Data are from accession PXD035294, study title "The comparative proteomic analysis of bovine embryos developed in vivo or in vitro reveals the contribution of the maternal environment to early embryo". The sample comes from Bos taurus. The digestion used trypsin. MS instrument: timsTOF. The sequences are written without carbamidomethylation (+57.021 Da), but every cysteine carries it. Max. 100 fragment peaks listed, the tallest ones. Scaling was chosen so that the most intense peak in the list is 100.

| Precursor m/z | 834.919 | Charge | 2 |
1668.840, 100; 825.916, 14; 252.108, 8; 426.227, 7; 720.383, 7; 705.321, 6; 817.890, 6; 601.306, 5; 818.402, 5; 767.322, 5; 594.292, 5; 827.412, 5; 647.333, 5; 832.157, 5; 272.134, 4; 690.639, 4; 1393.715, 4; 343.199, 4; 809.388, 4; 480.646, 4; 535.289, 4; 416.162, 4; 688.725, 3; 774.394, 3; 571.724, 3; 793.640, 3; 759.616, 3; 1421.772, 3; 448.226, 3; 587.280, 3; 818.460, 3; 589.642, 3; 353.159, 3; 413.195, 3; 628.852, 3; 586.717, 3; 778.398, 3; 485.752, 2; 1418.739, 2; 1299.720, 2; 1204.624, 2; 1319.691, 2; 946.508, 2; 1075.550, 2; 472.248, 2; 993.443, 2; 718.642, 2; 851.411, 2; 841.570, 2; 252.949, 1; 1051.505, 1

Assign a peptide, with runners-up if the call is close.
1. NHTLQEQVTQLTEK - 90%

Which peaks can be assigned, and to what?
p+ 1668.840
p-H2O++ 825.916
b2+ 252.108
b6-H2O+ 705.321
y5-NH3+ 601.306
b5+ 594.292
b12+ 1393.715
b4-H2O+ 448.226
y7+ 818.460
b3+ 353.159
y8+ 946.508
y9+ 1075.550
b7+ 851.411
b9+ 1051.505

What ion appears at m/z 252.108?
The peak at m/z 252.108 is the ion b2+, which here means the first 2 residues (NH), charge 1+.

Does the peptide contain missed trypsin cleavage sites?
There are none.